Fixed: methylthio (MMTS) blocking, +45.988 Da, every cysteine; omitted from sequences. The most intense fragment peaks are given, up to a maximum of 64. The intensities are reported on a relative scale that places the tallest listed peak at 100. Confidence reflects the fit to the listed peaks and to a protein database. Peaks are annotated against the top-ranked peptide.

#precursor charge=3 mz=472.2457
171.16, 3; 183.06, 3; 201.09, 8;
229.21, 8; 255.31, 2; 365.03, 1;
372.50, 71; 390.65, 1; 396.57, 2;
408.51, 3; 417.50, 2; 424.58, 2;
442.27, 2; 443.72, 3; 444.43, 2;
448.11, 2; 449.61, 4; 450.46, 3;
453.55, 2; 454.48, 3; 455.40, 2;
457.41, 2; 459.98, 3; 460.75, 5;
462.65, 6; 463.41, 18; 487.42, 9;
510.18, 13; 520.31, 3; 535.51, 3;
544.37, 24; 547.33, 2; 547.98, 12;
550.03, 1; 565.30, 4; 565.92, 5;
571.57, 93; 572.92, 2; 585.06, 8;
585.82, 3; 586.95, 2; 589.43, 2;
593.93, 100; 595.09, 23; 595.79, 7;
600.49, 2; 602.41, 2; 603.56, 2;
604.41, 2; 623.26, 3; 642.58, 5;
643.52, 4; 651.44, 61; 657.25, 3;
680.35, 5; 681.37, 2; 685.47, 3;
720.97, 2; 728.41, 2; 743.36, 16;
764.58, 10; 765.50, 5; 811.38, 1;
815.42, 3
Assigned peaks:
520.31  y4+
657.25  y5+ +H
815.42  y7+ +SA
443.72  y8++ +A
487.42  y9++ +S
593.93  y11++ +VN
651.44  y12++ +D
229.21  b2+ +ID
442.27  b4+ +VN
585.06  y11-H2O++
201.09  a2+
544.37  y10++ or b11-H2O++
What it could be:
#1 IDVNSASAHPLYK (confidence 0.90)
Molecular formula: C63H99N17O20; Calculated monoisotopic mass: 1413.7252 Da; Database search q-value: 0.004; Source protein: Glutathione peroxidase (PHGPX1, A0A2P0MT41); Species: Bemisia tabaci

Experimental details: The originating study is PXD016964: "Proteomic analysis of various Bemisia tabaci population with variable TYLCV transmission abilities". The material is from Bemisia tabaci. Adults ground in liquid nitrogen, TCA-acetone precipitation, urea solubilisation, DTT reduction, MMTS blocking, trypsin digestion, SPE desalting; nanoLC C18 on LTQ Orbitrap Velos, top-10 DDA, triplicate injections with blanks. Recorded for this sample: material: whole adult insects; medium: cotton seedlings. Proteolytic enzyme: trypsin. Analysis was carried out on LTQ Orbitrap Velos. Fragments were measured at unit resolution, so match them within 0.5 m/z.